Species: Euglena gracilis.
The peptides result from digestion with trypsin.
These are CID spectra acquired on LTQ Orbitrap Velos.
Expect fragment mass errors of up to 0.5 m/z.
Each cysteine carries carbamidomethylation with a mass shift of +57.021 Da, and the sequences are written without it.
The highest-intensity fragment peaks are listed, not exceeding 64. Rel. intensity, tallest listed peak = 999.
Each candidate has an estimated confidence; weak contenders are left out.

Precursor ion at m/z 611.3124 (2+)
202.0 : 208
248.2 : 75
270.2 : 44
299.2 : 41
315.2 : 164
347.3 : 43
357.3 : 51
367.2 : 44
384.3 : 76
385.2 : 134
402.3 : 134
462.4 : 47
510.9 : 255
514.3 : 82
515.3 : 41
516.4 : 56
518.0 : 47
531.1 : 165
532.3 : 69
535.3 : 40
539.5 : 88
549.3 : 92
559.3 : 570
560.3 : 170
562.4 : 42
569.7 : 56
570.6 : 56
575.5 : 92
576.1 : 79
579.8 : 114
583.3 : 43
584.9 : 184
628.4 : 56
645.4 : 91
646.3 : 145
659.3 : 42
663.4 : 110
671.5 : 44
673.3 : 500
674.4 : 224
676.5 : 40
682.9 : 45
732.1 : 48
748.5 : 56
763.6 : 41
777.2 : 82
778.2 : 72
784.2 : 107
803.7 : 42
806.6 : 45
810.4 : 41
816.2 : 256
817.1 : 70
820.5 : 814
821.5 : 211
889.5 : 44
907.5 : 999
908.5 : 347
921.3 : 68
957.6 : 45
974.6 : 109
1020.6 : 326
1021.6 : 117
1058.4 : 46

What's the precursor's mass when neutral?
(m/z − 1.00728) × 2 = 1220.610 Da.

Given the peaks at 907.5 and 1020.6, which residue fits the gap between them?
Gap of 113.1 observed, consistent with residue mass 113.1 for leucine or isoleucine (L/I).

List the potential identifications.
SNLSFNPDVTK
ID confidence: 99%
Runners-up: none close

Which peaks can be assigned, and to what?
y8 at 907.5; y7 at 820.5; y5 at 559.3; y6 at 673.3; y8 M+1 at 908.5; y9 at 1020.6; y9 2+ at 510.9; y6 M+1 at 674.4; y7 M+1 at 821.5; b2 at 202.0; y5 M+1 at 560.3; b3 at 315.2; b6-NH3 at 646.3; b4-NH3 at 385.2; b4 at 402.3; y9 M+1 at 1021.6; b6 at 663.4; b9 at 974.6; b5 at 549.3; b6-H2O at 645.4; b4-H2O at 384.3; y2 at 248.2; b10-NH3 at 1058.4; y8-H2O at 889.5; y3 at 347.3

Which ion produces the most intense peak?
The ion y8 gives the peak at m/z 907.5; it corresponds to the last 8 residues (SFNPDVTK), charge 1+.

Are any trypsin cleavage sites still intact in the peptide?
No missed cleavages.

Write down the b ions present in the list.
b2, b3, b4, b5, b6 and b9.

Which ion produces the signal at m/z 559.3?
Peak m/z 559.3 -> y5: the last 5 residues (PDVTK), charge 1+.